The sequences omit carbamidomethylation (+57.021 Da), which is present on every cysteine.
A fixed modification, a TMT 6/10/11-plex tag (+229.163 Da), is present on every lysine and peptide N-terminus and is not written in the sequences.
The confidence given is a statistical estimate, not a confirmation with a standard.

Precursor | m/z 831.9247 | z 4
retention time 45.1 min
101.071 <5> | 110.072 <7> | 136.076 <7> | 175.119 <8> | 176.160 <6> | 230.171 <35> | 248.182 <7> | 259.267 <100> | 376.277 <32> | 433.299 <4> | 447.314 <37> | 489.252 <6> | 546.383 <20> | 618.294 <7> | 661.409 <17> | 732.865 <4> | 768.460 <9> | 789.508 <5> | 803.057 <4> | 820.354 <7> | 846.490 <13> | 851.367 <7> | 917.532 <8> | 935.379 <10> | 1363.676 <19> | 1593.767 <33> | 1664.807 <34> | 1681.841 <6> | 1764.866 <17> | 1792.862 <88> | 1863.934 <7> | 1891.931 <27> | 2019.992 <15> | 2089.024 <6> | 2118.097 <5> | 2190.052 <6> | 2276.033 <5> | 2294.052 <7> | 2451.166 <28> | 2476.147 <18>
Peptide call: GSDESDDAKTEAQVQSTAEAGQDVAK
Confidence: 0.99
Modifications: only the fixed ones | Molecular formula: C128[13C]12H229N34[15N]3O55 | Monoisotopic mass: 3323.6573 Da | Precursor error: +3.7 ppm | Matched intensity: 66% | Taxon: Bacillus subtilis | Order not fixed by the main ion series: G1-D3, S5-D6, A8-K9, S16-E19, G21-Q22
Ion assignments: {"imm. Q": 101.071, "cleaved tag": 230.171, "y_1": 376.277, "y_2": 447.314, "b_3": 489.252, "y_3": 546.383, "b_4": 618.294, "y_4": 661.409, "b_10 2+": 732.865, "b_6": 820.354, "y_6": 846.490, "y_7": 917.532, "b_7": 935.379, "b_9": 1363.676, "b_11": 1593.767, "b_12": 1664.807, "a_13": 1764.866, "b_13": 1792.862, "a_14": 1863.934, "b_14": 1891.931, "b_15": 2019.992, "b_16-H2O": 2089.024, "b_17-H2O": 2190.052}

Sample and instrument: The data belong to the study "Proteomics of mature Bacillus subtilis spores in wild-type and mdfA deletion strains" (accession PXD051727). Origin (species): Bacillus subtilis PY79. Sample details: strain: PY79; material: mature spores; extract: high pH reversed-phase peptide fraction; fraction: 1. Protein digestion was performed with trypsin. Tandem mass spectra were obtained on Orbitrap Fusion.